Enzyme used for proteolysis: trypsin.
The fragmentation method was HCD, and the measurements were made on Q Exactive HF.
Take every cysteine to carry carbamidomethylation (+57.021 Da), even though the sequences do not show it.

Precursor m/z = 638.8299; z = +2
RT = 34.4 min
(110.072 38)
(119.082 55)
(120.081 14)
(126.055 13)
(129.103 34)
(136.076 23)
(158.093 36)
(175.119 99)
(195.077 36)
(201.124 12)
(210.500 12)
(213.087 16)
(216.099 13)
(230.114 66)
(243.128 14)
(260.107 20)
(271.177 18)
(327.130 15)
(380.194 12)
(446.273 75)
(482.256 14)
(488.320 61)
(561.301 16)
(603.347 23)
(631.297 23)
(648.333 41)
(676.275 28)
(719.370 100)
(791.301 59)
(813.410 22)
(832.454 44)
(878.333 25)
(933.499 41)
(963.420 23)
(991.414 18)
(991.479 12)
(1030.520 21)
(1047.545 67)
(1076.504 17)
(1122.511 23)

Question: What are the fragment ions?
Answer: y1-NH3 = 158.093, y1 = 175.119, int(SL) = 201.124, b2-NH3 = 213.087, int(NT) = 216.099, b2 = 230.114, b3-NH3 = 327.130, y4 = 446.273, y5 = 561.301, y6 = 648.333, y7 = 719.370, y8 = 832.454, y9 = 933.499, y10-NH3 = 1030.520, y10 = 1047.545

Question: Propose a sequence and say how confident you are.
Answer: TQNTLASDSLAR (prob. 0.99)

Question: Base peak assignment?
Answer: The ion observed at m/z 719.370 is y7. It represents the last 7 residues (ASDSLAR), charge 1+.

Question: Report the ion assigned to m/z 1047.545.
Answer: That peak, m/z 1047.545, is y10: the last 10 residues (NTLASDSLAR), charge 1+.

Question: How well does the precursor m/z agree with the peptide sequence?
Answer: Expected m/z 638.8282; deviation +2.6 ppm.

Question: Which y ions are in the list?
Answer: y1, y4, y5, y6, y7, y8, y9 and y10.